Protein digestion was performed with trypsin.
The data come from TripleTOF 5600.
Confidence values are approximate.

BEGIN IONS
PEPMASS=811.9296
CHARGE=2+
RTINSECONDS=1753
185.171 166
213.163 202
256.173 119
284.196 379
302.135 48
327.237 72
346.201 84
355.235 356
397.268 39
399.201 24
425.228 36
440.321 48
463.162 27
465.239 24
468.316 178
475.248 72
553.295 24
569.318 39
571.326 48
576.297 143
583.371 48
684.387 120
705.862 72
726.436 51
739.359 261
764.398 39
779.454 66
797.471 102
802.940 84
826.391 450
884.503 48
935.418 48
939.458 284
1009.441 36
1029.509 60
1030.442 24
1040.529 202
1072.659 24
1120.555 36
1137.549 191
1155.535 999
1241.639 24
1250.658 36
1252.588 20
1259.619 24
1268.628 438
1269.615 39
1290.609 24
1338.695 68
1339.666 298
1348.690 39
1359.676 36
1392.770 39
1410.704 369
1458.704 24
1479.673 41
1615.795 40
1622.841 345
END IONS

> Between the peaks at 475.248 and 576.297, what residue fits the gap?
The distance between the peaks is 101.049, which fits the residue mass of threonine (T), 101.048.

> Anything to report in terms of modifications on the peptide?
No modifications to list.

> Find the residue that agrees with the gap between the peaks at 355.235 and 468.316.
The distance between the peaks is 113.081, which fits the residue mass of leucine or isoleucine (L/I), 113.084.

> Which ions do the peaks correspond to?
346.20: y3
475.25: y4
576.30: y5
739.36: y6
826.39: y7
1040.53: y9
1155.54: y10
1268.63: y11
1339.67: y12
1410.70: y13
705.86: y13²⁺
284.20: b3
355.24: b4
468.32: b5
684.39: b7
797.47: b8
884.50: b9
1348.69: b13
1137.55: y10-H2O
779.45: b8-H2O
327.24: a4
440.32: a5
1622.84: precursor
302.14: internal-TEA
465.24: internal-TLSY
1269.62: y11+i

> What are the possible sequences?
VLAAIDTLSYTEAQK - near certain, 99%

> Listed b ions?
b3, b4, b5, b7, b8, b9 and b13.

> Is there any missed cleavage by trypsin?
There are none.